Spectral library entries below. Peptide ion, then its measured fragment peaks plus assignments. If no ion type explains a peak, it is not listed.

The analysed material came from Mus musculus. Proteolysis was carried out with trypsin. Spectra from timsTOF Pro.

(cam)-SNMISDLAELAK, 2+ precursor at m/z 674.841
- 259.100 (592) = b2
- 331.227 (138) = y3
- 362.146 (185) = a3
- 390.140 (1039) = b3
- 460.270 (396) = y4
- 503.224 (156) = b4
- 531.309 (758) = y5
- 644.393 (1197) = y6
- 688.249 (107) = b6-17
- 742.402 (477) = y7-17
- 759.419 (1891) = y7
- 846.452 (9999) = y8
- 959.536 (4106) = y9
- 1090.582 (2578) = y10
- 1204.622 (217) = y11
Estimated probability: 0.85